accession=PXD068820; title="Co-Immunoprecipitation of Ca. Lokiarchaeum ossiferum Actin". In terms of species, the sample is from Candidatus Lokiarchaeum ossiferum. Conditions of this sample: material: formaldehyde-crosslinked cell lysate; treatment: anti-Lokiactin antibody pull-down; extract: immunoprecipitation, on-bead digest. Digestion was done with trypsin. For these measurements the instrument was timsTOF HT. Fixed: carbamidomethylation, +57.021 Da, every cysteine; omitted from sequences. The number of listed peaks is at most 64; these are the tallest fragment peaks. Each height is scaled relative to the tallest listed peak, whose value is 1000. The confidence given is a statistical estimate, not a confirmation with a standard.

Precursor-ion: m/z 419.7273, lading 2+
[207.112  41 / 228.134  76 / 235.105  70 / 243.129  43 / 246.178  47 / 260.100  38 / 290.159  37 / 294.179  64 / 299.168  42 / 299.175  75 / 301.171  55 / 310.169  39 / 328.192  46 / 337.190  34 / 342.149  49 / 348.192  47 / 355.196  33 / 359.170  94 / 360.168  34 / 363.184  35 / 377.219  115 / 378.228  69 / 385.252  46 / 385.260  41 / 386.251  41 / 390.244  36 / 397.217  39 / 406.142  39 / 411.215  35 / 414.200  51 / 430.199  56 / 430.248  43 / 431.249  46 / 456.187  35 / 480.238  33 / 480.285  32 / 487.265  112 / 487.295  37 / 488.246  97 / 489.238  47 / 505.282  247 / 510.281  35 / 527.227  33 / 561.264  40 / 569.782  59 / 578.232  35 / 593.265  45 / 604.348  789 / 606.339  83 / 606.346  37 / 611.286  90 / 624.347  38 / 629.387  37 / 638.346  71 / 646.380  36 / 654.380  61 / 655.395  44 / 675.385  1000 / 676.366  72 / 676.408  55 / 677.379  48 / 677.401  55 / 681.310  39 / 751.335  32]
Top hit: YAVQMVK
Certainty: 99%
Chemical formula: C38H63N9O10S
Mass error: -2.2 ppm
Matched intensity: 55%
Backbone bonds with an ion: 5 of 6
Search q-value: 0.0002
Organism: Candidatus Lokiarchaeum
Order taken from the database: V6-K7
Marked peaks:
a2	207.112
internal VQ	228.134
b2	235.105
y2	246.178
internal AVQ	299.168
internal VQM	359.170
y3	377.219
prec-NH3(2+)	411.215
y4-H2O	487.265
y4-NH3	488.246
y4	505.282
b5	593.265
y5	604.348
y6	675.385